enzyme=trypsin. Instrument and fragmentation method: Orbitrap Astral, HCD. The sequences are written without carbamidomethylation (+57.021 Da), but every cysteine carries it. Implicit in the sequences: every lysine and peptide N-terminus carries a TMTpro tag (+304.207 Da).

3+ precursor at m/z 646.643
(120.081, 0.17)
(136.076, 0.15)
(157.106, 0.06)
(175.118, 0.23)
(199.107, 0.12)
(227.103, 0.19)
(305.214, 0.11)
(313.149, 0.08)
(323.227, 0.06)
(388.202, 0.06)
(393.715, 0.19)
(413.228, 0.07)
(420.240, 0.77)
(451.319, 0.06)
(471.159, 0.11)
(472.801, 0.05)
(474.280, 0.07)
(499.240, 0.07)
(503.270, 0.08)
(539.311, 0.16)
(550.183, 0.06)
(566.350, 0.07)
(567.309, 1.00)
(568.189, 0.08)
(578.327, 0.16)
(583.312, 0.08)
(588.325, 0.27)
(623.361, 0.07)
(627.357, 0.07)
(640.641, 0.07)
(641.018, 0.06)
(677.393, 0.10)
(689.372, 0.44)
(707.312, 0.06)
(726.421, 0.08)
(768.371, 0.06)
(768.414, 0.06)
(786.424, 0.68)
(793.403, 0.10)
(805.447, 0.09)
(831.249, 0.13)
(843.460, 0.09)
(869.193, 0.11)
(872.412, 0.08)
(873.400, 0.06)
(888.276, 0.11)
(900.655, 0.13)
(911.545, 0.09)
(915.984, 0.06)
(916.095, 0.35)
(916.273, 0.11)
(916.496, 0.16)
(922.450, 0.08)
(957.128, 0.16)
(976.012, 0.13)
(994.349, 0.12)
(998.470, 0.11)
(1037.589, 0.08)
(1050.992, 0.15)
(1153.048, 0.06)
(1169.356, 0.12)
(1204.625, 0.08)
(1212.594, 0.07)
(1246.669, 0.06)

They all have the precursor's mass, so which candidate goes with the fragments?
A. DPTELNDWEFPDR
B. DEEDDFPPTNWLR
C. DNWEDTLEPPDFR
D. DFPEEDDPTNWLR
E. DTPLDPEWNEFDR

D. The matched b and y ions number 2 for A, 7 for B, 2 for C, 10 for D and 2 for E.

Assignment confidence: 99%
Annotated peaks: immonium F (120.081); y1 (175.118); int PT (199.107); int PE (227.103); intact tag (305.214); int PTN (313.149); y6²⁺ (393.715); b1 (420.240); y3 (474.280); a2 (539.311); b2 (567.309); y4 (588.325); parent-H2O³⁺ (640.641); y5 (689.372); y6-H2O (768.414); y6 (786.424); b4 (793.403); b5 (922.450); y8-H2O (998.470)